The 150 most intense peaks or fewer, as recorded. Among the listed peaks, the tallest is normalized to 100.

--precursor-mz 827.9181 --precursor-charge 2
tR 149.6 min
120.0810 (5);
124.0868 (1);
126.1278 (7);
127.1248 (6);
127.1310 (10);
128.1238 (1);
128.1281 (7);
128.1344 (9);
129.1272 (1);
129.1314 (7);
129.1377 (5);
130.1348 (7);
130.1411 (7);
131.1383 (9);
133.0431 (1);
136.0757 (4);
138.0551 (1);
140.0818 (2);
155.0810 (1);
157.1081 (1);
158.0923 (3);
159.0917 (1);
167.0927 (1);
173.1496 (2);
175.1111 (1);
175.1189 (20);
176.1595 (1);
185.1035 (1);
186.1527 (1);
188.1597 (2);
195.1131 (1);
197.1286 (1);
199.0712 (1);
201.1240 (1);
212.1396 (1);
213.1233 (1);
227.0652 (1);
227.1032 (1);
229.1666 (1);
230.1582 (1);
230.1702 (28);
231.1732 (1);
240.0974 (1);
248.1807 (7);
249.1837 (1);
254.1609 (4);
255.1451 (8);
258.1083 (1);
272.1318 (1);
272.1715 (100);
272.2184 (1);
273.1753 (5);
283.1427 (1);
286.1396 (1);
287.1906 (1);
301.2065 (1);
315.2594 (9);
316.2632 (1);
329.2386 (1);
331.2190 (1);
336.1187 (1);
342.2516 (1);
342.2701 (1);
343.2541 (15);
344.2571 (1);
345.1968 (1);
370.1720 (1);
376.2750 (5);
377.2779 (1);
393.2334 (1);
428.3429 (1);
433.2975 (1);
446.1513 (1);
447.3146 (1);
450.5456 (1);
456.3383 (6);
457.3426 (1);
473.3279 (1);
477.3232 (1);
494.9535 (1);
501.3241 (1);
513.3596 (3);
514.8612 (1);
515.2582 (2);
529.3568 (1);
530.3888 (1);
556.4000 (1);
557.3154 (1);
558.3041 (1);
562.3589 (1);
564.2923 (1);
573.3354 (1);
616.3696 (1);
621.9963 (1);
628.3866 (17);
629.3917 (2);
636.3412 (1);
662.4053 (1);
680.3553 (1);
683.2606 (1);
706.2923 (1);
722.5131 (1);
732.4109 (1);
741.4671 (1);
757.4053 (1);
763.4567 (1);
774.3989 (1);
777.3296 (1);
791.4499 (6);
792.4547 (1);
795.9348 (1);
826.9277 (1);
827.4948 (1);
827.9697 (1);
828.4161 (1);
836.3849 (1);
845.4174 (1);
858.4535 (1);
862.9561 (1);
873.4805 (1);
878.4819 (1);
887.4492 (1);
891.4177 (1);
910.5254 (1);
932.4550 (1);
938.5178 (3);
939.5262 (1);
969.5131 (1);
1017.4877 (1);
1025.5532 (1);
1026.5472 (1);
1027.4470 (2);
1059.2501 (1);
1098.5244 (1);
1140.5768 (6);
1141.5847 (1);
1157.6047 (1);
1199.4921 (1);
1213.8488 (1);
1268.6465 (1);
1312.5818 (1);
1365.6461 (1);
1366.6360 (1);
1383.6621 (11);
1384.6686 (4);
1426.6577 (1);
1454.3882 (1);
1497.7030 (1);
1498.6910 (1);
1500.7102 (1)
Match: [TMT6plex]-IIGDYFSDQDPR
Confidence: 99%
Modified residues: a TMT 6/10/11-plex tag on the N-terminus
Share of listed intensity explained: 85%
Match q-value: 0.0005
Protein's organism: Homo sapiens
Neutral mass: 1653.822 Da
Fragment annotation: 272.1715 = y2, 230.1702 = whole tag, 175.1189 = y1, 628.3866 = b4, 343.2541 = b1, 1383.6621 = b10, 127.1310 = tag reporter, 315.2594 = a1, 128.1344 = tag reporter, 131.1383 = tag reporter, 255.1451 = y2-NH3, 130.1348 = tag reporter, 129.1314 = tag reporter, 128.1281 = tag reporter, 126.1278 = tag reporter, 130.1411 = tag reporter, 456.3383 = b2, 1140.5768 = b8, 127.1248 = tag reporter, 791.4499 = b5, 129.1377 = tag reporter, 273.1753 = y2 13C, 120.0810 = imm. F, 254.1609 = y2-H2O, 136.0757 = imm. Y, 1384.6686 = b10 13C, 158.0923 = y1-NH3, 938.5178 = b6, 513.3596 = b3, 515.2582 = y4, 629.3917 = b4 13C, 1027.4470 = y8, 792.4547 = b5 13C, 763.4567 = a5, 1025.5532 = b7, 428.3429 = a2, 1268.6465 = b9, 1199.4921 = y10, 1312.5818 = y11, 1141.5847 = b8 13C, 910.5254 = a6, 286.1396 = internal IGD, 344.2571 = b1 13C, 1365.6461 = b10-H2O, 336.1187 = internal GDY, 316.2632 = a1 13C, 939.5262 = b6 13C, 446.1513 = internal SDQD, 231.1732 = whole tag 13C, 370.1720 = y3-NH3, 157.1081 = y1-H2O, 457.3426 = b2 13C, 128.1238 = tag reporter, 129.1272 = tag reporter

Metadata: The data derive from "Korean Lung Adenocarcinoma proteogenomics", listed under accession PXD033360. Biological source: Homo sapiens. The sample: material: lung tissue; clinical group: never-smoker lung adenocarcinoma without EGFR or ALK alteration; extract: tryptic peptides, high-pH reversed-phase fraction, global proteome; fraction: 10. The proteins were cleaved with trypsin. These are HCD spectra acquired on Q Exactive.